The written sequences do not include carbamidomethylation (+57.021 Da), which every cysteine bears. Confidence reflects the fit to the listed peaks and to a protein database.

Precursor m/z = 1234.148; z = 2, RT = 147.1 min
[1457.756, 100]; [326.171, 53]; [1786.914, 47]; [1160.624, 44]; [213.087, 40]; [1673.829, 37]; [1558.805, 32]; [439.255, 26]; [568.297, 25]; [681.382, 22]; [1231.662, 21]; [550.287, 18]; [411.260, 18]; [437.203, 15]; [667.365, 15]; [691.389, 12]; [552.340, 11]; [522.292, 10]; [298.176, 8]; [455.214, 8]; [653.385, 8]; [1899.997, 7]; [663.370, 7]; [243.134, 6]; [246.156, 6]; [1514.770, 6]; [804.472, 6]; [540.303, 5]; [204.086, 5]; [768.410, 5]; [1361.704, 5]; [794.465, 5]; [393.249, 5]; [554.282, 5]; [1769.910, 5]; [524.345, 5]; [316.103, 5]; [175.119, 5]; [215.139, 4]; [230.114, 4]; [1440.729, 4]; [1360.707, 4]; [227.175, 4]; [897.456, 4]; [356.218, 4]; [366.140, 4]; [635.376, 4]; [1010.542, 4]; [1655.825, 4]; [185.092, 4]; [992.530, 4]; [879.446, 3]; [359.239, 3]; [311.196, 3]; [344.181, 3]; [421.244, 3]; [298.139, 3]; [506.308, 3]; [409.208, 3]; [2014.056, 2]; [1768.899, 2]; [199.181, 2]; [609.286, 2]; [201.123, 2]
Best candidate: ELPDLILDTPEAPQMLGQFIAR - secure
PTMs: none
Molecular formula: C111H179N27O34S
Theoretical neutral mass: 2466.2828 Da
Bonds covered: 16 of 21
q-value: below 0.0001
From protein: Programmed cell death protein 4 (pdcd4a, A0A8C4ED26)
Order taken from the database: E1-L2, P3-D4, P13-M15, G17-Q18
Labelled peaks: 1457.756 is y13 | 326.171 is int LPD | 1786.914 is y16 | 1160.624 is y10 | 213.087 is int PD | 1673.829 is y15 | 1558.805 is y14 | 439.255 is int LPDL | 568.297 is b5 | 681.382 is b6 | 1231.662 is y11 | 550.287 is b5-H2O | 437.203 is b4-H2O | 667.365 is int PDLILD | 691.389 is y6 | 552.340 is int PDLIL | 455.214 is b4 | 653.385 is a6 | 1899.997 is y17 | 663.370 is b6-H2O | 243.134 is b2 | 246.156 is y2 | 1514.770 is b14-H2O | 804.472 is y7 | 540.303 is a5 | 1361.704 is y12 13C | 794.465 is b7 | 1769.910 is y16-H2O 13C | 175.119 is y1 | 215.139 is a2 | 1440.729 is y13-NH3 | 1360.707 is y12 | 227.175 is int LI | 1010.542 is b9 | 1655.825 is y15-H2O | 185.092 is int PD-CO | 992.530 is b9-H2O | 359.239 is y3 | 298.139 is int PEA | 506.308 is y4 | 1768.899 is y16-H2O | 199.181 is int LI-CO

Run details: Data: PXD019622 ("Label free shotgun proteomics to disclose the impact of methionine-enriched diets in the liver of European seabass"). The sample comes from Dicentrarchus labrax. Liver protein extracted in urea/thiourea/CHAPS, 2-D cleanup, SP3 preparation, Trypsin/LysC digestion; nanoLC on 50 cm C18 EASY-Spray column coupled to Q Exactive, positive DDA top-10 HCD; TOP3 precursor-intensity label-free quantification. Proteolytic enzyme: trypsin. Data acquired on Q Exactive.